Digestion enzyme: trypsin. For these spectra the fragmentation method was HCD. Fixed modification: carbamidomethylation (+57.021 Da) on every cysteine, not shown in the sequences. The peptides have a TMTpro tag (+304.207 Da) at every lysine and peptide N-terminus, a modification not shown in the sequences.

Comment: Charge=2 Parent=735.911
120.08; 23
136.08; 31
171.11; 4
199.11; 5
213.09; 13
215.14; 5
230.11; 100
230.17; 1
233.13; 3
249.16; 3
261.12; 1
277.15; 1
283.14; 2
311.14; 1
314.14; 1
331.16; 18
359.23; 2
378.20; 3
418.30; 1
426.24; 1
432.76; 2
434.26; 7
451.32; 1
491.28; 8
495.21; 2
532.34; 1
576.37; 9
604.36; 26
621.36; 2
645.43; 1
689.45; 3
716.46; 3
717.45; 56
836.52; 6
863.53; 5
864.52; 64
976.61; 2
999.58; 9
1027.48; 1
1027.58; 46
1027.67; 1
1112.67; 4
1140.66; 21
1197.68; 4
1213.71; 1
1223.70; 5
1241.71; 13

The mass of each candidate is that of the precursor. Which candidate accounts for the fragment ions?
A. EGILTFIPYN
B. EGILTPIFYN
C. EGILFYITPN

EGILFYITPN, choice C.

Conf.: 99%
Ions assigned: 120.08 imm. F | 136.08 imm. Y | 171.11 internal GI | 199.11 internal TP | 213.09 y2-NH3 | 215.14 internal IT | 230.11 y2 | 249.16 internal YI-CO | 277.15 internal YI | 283.14 internal FY-CO | 311.14 internal FY | 314.14 y3-NH3 | 331.16 y3 | 378.20 internal YIT | 426.24 y4-H2O | 434.26 b1 | 491.28 b2 | 576.37 a3 | 604.36 b3 | 689.45 a4 | 717.45 b4 | 836.52 a5 | 864.52 b5 | 999.58 a6 | 1027.58 b6 | 1112.67 a7 | 1140.66 b7 | 1213.71 a8 | 1223.70 b8-H2O | 1241.71 b8